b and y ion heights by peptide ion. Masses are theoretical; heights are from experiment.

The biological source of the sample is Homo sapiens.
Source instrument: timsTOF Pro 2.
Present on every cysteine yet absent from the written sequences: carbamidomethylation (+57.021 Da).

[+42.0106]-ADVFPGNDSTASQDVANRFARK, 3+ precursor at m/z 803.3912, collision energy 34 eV
229.082 158 b2
328.150 999 b3
374.251 48 y3
431.754 103 y7++
475.219 302 b4
481.288 55 y8++
572.271 84 b5
629.293 46 b6
646.347 19 y11++
681.865 62 y12++
732.389 57 y13++
775.905 120 y14++
833.419 94 y15++
862.501 27 y7
890.440 67 y16++
918.951 222 y17++
961.569 31 y8
967.477 871 y18++
1041.012 571 y19++
1076.596 34 y9
1090.546 38 y20++
1148.059 51 y21++

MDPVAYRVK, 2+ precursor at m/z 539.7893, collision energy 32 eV
246.181 293 y2
344.127 212 b3
402.282 278 y3
514.233 174 b5
565.346 411 y4
636.383 999 y5
735.451 737 y6
832.504 674 y7
947.531 217 y8

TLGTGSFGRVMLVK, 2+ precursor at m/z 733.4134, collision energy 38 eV
359.265 754 y3
373.208 584 b4
490.306 401 y4
589.374 496 y5
802.497 265 y7
877.453 401 b9
949.565 734 y8
976.521 415 b10
1036.597 217 y9
1093.619 734 y10
1107.562 999 b11
1194.666 625 y11
1220.646 68 b12
1251.688 245 y12
1319.714 659 b13

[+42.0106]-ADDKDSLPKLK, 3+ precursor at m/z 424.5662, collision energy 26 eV
388.292 421 y3
472.204 410 b4
485.345 936 y4
522.308 757 y9++
579.822 999 y10++
587.231 852 b5
674.263 768 b6
685.461 683 y6
800.488 484 y7

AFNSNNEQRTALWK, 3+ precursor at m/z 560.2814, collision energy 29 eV
333.192 282 y2
517.313 391 y4
617.284 332 b11++
673.844 184 y11++
730.866 999 y12++
804.400 762 y13++
1233.561 249 b11

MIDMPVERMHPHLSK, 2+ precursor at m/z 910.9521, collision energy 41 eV
491.199 999 b4
581.341 631 y5
718.399 723 y6
816.363 723 b7
1240.563 880 b10
1474.675 421 b12

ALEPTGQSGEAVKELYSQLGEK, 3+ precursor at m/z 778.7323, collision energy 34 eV
314.171 254 b3
412.711 232 y7++
446.261 250 y4
512.271 244 b5
569.293 225 b6
597.822 178 y10++
647.356 147 y11++
661.352 228 y6
682.875 248 y12++
699.349 352 b14++
747.396 248 y13++
755.891 250 b15++
819.423 292 y15++
824.415 248 y7
883.452 172 y16++
911.963 143 y17++
937.499 103 y8
962.487 139 y18++
1011.013 999 y19++
1066.542 17 y9
1075.534 184 y20++
1637.838 105 y15